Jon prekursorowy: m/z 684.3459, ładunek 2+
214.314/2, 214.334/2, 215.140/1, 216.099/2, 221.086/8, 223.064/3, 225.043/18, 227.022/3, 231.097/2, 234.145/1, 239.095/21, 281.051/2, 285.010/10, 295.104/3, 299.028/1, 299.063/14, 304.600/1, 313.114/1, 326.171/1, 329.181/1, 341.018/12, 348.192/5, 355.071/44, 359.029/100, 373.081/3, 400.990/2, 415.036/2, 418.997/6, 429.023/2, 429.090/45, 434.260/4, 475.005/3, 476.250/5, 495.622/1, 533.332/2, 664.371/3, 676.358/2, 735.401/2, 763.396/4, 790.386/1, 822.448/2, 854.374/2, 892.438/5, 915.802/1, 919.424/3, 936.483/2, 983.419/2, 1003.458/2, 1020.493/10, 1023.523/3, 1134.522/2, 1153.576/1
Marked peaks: 676.358 (y6); 763.396 (y7); 1020.493 (y9); 348.192 (b2); 476.250 (b3); 892.438 (b7); 1003.458 (y9-NH3)
Putative peptide: FK(lac)QESTVATER
Confidence: low
Precursor neutral mass: 1366.677 Da

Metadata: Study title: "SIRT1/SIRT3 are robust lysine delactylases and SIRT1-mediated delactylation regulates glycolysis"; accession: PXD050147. The sample derives from Homo sapiens. Recorded for this sample: strain: HepG2; material: cells; health: hepatoblastoma; genotype: SIRT1 knockout; extract: lysine lactylation peptide enrichment (pan anti-Kla). The proteins underwent trypsin digestion. How were the spectra acquired? On Q Exactive HF, using HCD.